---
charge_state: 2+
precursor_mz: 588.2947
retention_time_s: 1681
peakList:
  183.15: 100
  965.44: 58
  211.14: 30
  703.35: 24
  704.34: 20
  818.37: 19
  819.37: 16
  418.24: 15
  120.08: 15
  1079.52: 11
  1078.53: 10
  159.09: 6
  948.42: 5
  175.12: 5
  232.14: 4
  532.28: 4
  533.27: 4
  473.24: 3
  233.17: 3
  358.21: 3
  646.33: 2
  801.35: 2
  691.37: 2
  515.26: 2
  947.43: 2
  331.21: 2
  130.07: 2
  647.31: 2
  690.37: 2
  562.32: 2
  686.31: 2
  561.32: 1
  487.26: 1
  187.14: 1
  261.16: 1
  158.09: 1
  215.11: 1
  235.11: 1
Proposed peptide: PIFDGNNSVGR
Confidence in the match: confident
Competing matches: none found
PTMs: none | Elemental formula: C50H78N16O17 | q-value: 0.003 | Protein: Protein DIA2 (DIA2, Q08496) | Residues: 380-390 | Observed mass: 1174.575 Da | Peptide ends: one end was not made by the enzyme | Stretches of unproven order: none
Peak identities:
a2	183.15
y9	965.44
b2	211.14
y7	703.35
y8	818.37
y4	418.24
imm. F	120.08
y10 13C	1079.52
y10	1078.53
y9-NH3	948.42
y1	175.12
y2	232.14
y5	532.28
b4	473.24
internal IF-CO	233.17
b3	358.21
y6	646.33
y8-NH3	801.35
y5-NH3	515.26
y9-H2O	947.43
y3	331.21
internal IF	261.16
y1-NH3	158.09
y2-NH3	215.11

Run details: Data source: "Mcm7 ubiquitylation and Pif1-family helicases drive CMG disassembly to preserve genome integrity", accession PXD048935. Organism: Saccharomyces cerevisiae. The study asks which proteins partner with the F-box protein Dia2 of the SCF-Dia2 ubiquitin ligase in budding yeast, and which partners depend on the Dia2 TPR domain. Protein A-tagged Dia2 or Dia2∆TPR was immunoprecipitated from S-phase cell extracts. Controls were TAP tag alone and TAP-tagged Sld5 of the CMG helicase. Enzymatic digestion was performed using trypsin. Instrument = Orbitrap Exploris 480.